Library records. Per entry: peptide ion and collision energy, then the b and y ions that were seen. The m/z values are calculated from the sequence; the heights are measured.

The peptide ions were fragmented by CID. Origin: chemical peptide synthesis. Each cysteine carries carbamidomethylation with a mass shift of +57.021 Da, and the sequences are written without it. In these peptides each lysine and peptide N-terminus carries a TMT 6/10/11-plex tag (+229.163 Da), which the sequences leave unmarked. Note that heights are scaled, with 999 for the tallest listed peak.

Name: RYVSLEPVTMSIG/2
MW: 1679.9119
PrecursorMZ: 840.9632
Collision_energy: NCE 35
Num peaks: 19
386.27 11 b1
489.28 86 b6(2+)
508.24 11 y5
537.81 75 b7(2+)
549.33 21 b2
587.35 140 b8(2+)
637.87 226 b9(2+)
648.40 64 b3
703.39 376 b10(2+)
704.36 129 y7
735.44 32 b4
746.91 999 b11(2+)
803.45 333 b12(2+)
848.52 54 b5
977.56 473 b6
1173.68 140 b8
1274.73 54 b9
1405.77 32 b10
1492.80 32 b11

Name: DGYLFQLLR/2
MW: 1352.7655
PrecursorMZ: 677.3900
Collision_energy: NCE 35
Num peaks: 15
288.20 40 y2
338.71 10 y5(2+)
345.20 539 b1
401.29 80 y3
402.22 130 b2
529.35 100 y4
565.28 999 b3
678.37 60 b4
789.50 260 y6
825.43 420 b5
952.56 150 y7
953.49 889 b6
1009.58 959 y8
1066.58 599 b7
1179.66 440 b8

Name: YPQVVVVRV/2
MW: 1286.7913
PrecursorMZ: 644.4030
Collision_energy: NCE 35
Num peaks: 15
373.26 10 y3
393.23 450 b1
399.76 10 y7(2+)
448.29 10 y8(2+)
472.32 30 y4
571.39 70 y5
585.86 230 b8(2+)
618.34 50 b3
670.46 30 y6
717.41 110 b4
798.52 20 y7
816.48 140 b5
895.57 999 y8
915.55 110 b6
1014.62 60 b7

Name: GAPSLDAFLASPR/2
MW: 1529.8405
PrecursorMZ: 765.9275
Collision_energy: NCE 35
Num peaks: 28
272.17 50 y2
287.19 260 b1
345.70 20 y6(2+)
358.23 500 b2
359.20 110 y3
430.24 60 y4
438.73 90 y8(2+)
455.28 30 b3
538.79 20 y10(2+)
542.31 130 b4
543.32 70 y5
587.32 150 y11(2+)
622.84 30 y12(2+)
655.40 140 b5
690.39 140 y6
761.43 150 y7
770.42 260 b6
841.46 260 b7
876.46 150 y8
988.53 210 b8
989.54 140 y9
1076.57 60 y10
1101.61 160 b9
1172.65 170 b10
1173.63 999 y11
1244.66 130 y12
1259.68 130 b11
1356.74 40 b12